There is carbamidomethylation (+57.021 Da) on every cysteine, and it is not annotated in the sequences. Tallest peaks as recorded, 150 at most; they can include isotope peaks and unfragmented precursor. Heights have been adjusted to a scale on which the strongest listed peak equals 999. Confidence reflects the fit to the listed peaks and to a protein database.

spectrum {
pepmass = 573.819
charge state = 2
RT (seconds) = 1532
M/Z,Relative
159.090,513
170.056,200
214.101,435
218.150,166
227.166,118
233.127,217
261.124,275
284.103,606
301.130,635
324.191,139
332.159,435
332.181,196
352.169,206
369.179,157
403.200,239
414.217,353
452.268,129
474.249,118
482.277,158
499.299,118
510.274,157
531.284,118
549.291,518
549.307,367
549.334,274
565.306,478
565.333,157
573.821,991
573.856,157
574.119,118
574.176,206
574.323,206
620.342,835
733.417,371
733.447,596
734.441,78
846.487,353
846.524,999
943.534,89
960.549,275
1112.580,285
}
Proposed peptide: WNLLAPYAAK [99%]
Mods: none
Elemental formula: C56H83N13O13
Theoretical neutral mass: 1145.6233 Da
Bond coverage: 6 of 9
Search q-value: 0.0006
Labelled peaks: 159.090 = imm. W; 218.150 = y2; 233.127 = PY-CO internal; 261.124 = PY internal; 284.103 = b2-NH3; 301.130 = b2; 332.159 = APY internal; 403.200 = APYA internal; 414.217 = b3; 510.274 = b4-NH3; 549.307 = y5; 565.306 = precursor-NH3++; 573.821 = precursor++; 620.342 = y6; 733.417 = y7; 846.524 = y8; 943.534 = y9-NH3; 960.549 = y9

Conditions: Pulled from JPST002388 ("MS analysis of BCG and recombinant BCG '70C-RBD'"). Recorded for this sample: organism: Mycobacterium bovis BCG; medium: Sauton medium; extract: SDS-PAGE gel band, in-gel trypsin digest. Proteins were proteolysed with trypsin. MS instrument: TripleTOF 5600.